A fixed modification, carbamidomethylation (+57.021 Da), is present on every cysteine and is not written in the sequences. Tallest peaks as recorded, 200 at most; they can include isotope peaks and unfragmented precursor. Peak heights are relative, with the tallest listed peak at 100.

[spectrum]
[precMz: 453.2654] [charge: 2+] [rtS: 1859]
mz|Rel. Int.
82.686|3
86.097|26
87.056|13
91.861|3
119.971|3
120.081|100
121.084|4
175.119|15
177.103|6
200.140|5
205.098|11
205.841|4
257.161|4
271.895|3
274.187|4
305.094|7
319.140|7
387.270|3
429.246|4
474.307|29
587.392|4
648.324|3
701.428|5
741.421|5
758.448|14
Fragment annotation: 86.097 L/I immonium | 87.056 N immonium | 120.081 F immonium | 121.084 F immonium 13C | 175.119 y1 | 177.103 a2 | 205.098 b2 | 257.161 y2-NH3 | 274.187 y2 | 319.140 b3 | 387.270 y3 | 474.307 y4 | 587.392 y5 | 701.428 y6 | 741.421 y7-NH3 | 758.448 y7
Plausible peptides: {"FGNISIVR": "99%"}
Monoisotopic mass: 904.5131 Da
Intensity explained: 88%
Cleavages seen: 7 of 7
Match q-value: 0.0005
Source protein: Pre-mRNA-splicing factor RSE1 (SMACR_08834, A0A8S8Z9V9)
Location: 1042-1049
Protein's organism: Sordaria macrospora
Precursor neutral mass: 904.516 Da

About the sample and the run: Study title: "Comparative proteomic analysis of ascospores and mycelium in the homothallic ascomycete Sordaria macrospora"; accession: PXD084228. The sample was sourced from Sordaria macrospora. Mycelium (liquid SWG, 4 days) or ascospores (solid SWG, 9-12 days) ground in liquid nitrogen, lysed; 12% SDS-PAGE lanes cut into 6 slices, in-gel digestion, C18 STAGE tips; nanoLC C18 on Q Exactive HF, data-dependent top-10 HCD. Recorded for this sample: genotype: wild type; medium: SWG medium. Proteins were digested with trypsin. Fragmentation: HCD; instrument: Q Exactive HF.